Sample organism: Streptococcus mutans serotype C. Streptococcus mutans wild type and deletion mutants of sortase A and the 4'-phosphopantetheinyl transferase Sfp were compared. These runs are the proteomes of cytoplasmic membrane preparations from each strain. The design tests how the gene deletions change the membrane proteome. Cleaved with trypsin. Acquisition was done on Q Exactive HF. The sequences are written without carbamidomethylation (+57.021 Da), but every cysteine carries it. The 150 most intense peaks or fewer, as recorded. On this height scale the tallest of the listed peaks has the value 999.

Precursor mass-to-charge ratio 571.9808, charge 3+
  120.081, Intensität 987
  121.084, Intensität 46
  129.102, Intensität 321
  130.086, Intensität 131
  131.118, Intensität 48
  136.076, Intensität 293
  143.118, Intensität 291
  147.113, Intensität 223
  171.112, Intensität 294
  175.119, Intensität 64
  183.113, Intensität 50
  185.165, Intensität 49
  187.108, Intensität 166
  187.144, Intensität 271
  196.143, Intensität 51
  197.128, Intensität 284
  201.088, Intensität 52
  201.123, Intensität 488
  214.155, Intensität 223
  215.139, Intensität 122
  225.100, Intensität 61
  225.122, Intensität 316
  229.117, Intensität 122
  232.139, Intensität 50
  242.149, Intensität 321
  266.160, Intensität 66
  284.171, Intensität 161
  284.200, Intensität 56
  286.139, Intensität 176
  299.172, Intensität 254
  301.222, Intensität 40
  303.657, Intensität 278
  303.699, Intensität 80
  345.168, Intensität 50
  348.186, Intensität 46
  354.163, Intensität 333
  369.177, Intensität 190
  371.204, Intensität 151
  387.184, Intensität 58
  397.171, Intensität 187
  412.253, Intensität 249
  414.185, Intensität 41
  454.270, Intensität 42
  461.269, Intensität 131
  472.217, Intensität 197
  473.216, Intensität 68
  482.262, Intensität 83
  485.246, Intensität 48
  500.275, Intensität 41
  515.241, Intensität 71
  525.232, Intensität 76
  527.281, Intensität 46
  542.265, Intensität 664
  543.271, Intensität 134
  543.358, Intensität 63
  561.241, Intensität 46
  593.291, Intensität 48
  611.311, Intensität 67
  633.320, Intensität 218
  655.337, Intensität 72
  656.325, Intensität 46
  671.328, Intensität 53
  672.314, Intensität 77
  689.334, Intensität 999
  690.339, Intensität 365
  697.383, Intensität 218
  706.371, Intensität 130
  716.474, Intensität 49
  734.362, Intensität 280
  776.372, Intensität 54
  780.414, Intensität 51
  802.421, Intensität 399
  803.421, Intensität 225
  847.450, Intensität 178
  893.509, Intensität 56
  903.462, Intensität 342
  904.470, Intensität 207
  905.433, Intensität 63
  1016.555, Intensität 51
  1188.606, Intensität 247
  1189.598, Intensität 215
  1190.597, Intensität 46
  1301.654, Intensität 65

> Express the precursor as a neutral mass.
The m/z less the proton mass (1.00728), all multiplied by 3, is 1712.921 Da.

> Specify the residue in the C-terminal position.
K (lysine).

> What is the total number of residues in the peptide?
Residue count: 17.

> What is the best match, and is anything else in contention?
LQAQDVLVLTGDLGSGK, probability 0.90

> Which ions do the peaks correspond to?
y1: 147.113
y4: 348.186
y5: 461.269
y7: 633.320
y8: 734.362
y9: 847.450
b2: 242.149
b6: 655.337
y1-H2O: 129.102
y1-NH3: 130.086
y2-NH3: 187.108
b2-NH3: 225.122
a2: 214.155
Another precursor seems to contribute: LGIQIGDLTLFGNSHK [z=3] - b2 171.112, y2 284.171, y3 371.204, b4 412.253, y4 485.246, y5 542.265, y6 689.334, b7 697.383, y7 802.421, y8 903.462, y9 1016.555